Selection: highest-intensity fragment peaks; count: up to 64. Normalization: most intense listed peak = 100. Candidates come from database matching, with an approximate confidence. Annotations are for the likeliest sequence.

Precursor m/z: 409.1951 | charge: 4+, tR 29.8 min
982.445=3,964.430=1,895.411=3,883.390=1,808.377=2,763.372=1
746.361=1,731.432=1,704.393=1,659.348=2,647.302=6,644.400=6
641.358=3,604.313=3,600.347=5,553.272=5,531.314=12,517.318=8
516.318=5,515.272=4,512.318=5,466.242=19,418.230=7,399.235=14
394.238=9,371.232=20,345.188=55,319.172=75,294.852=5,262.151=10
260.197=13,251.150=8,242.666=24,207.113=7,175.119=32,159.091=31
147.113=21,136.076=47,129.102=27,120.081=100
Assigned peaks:
* 175.119 = y1+ +R
* 262.151 = y2+ +S
* 319.172 = y3+ +G
* 466.242 = y4+ +F
* 553.272 = y5+ +S
* 120.081 = imm F
* 136.076 = imm Y
* 159.091 = imm W
Hits:
  WSKDKDAYSSFGSR | 0.90
Mods: none | Chemical formula: C72H104N20O24 | Theoretical neutral mass: 1632.7532 Da | Mass error: -1.2 ppm | Bond coverage: 5 of 13 | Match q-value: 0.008 | From protein: Putative ATP-dependent RNA helicase Pl10 (D1Pas1, P16381) | Position in protein: 60-73 | Precursor neutral mass: 1632.751 Da

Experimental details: The sample is from Mus musculus. Recorded for this sample: material: nuclear extract; extract: GFP-trap immunoprecipitate. Proteins were cut into peptides with trypsin. MS instrument: Q Exactive HF-X | fragmentation: HCD.